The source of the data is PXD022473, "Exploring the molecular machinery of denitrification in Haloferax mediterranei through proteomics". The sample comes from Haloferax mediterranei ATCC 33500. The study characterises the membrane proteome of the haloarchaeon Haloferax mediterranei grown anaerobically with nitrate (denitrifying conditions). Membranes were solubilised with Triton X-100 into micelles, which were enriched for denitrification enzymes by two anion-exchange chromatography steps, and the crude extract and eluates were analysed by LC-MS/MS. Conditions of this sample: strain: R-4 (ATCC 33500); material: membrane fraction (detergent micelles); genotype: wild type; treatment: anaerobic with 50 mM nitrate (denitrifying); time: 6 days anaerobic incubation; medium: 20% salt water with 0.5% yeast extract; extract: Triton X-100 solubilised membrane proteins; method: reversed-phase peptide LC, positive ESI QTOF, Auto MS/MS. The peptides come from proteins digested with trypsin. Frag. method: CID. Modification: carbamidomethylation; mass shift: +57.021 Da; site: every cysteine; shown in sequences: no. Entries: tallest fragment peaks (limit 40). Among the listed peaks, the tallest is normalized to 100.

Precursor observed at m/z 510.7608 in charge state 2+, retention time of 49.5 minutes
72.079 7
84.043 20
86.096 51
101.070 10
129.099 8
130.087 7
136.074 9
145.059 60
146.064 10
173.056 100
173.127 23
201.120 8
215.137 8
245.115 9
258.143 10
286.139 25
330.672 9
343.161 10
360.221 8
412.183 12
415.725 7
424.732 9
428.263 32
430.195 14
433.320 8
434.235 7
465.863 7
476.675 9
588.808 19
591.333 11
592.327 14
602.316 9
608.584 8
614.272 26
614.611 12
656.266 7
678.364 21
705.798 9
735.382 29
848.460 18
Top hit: (carb)-ELGSYGPVR
Assignment confidence: probable
Chemical formula: C44H69N13O15
Source protein: ABC transporter substrate-binding protein (dppA, I3R0P6)
Protein's organism: Haloferax mediterranei
Measured neutral mass: 1019.507 Da
Peak labels:
72.079	imm V
84.043	imm E-H2O
86.096	imm L/I
136.074	imm Y
145.059	a1
146.064	a1 isotope
173.056	b1
258.143	a2
286.139	b2
330.672	y6-H2O++
343.161	b3
412.183	b4-H2O
415.725	y8-H2O++
424.732	y8++
428.263	y4
430.195	b4
591.333	y5
678.364	y6
735.382	y7
848.460	y8